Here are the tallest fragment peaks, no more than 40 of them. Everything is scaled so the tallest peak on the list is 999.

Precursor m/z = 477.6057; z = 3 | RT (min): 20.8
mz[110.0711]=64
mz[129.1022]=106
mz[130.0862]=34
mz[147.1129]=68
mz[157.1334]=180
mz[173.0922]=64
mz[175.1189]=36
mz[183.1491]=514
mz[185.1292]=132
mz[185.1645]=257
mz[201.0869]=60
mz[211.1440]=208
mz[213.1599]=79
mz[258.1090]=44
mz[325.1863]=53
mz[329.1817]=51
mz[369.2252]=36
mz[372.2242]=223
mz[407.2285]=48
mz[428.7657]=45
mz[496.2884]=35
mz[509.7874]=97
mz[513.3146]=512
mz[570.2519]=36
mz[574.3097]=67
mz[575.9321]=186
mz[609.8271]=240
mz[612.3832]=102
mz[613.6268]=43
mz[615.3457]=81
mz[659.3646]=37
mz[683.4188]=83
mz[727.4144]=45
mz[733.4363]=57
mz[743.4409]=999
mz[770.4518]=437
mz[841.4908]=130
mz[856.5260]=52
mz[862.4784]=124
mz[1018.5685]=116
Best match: LVAEGVEARVPYK
Reliability: 0.99
PTMs: none
Chemical formula: C65H107N17O19
Bond coverage: 8 of 12
Source protein: Inosine-5'-monophosphate dehydrogenase (guaB, B2UQ38)
Location: 409-421
What each peak is: {"129.1022": "y1-H2O", "130.0862": "y1-NH3", "147.1129": "y1", "185.1645": "a2", "213.1599": "b2", "258.1090": "int. AEG", "407.2285": "y3", "509.7874": "y9^2", "574.3097": "y10^2", "609.8271": "y11^2", "659.3646": "y12^2", "733.4363": "y6", "862.4784": "y7", "1018.5685": "y9"}
Probable co-eluting peptide: LASAVPQLR, 2+, precursor 477.79. Ions: y1 175.1189, b2 185.1292, y4 513.3146, y5 612.3832, y6 683.4188, y7 770.4518, y8 841.4908

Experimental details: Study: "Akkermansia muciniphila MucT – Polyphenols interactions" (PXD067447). Sampled organism(s): Akkermansia muciniphila ATCC BAA-835. Recorded for this sample: strain: MucT (ATCC BAA-835); material: cells; medium: basal medium; treatment: vehicle control; time: 12 h. Enzyme used for proteolysis: trypsin. For these measurements the instrument was Orbitrap Exploris 480 and fragmentation was done by HCD.